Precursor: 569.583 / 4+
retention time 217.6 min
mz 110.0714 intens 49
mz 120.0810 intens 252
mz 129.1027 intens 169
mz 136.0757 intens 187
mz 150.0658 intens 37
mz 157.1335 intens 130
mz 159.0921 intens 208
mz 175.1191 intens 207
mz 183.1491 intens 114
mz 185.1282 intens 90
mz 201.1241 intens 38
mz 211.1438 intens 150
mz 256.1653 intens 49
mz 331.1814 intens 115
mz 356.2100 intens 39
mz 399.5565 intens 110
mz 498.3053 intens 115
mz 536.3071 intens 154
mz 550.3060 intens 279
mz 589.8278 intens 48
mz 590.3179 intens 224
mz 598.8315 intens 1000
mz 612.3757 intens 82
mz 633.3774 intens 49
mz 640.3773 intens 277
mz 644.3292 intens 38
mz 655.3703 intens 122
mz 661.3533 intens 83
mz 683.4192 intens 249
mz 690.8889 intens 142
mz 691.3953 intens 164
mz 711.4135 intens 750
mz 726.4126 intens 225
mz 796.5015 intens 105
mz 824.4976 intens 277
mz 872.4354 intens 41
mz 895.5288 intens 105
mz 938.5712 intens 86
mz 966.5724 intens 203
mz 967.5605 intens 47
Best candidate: LRLDAAALAALPPLLDAVC[+57.0215]RR, 0.99
Formula: C100H175N31O27S
Matched intensity: 84%
Protein's organism: Homo sapiens
Precursor neutral mass: 2274.303 Da
Stretches of unproven order: L1-D4, P13-D16, V18-R20
Ions assigned: int(AL-CO) (157.1335); y1 (175.1191); int(LP-CO) (183.1491); int(AL) (185.1282); int(LP) (211.1438); int(AAL) (256.1653); y5²⁺ (331.1814); b7²⁺ (356.2100); y10³⁺ (399.5565); b4 (498.3053); int(PPLLD) (536.3071); y9²⁺ (550.3060); y10-H2O²⁺ (589.8278); y4 (590.3179); y10²⁺ (598.8315); b6 (640.3773); y5-NH3 (644.3292); y11²⁺ (655.3703); y5 (661.3533); a7 (683.4192); y12²⁺ (690.8889); y12²⁺ isotope (691.3953); b7 (711.4135); y13²⁺ (726.4126); a8 (796.5015); b8 (824.4976); y7-NH3 (872.4354); b9 (895.5288); a10 (938.5712); b10 (966.5724)

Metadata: Sample origin: Homo sapiens. Experimental condition: material: primary fibroblasts; treatment: interleukin 1-beta; extract: cytoplasmic fraction; method: Q Exactive, data-dependent, label-free. Protease for the digest: trypsin. The fragments were produced by HCD.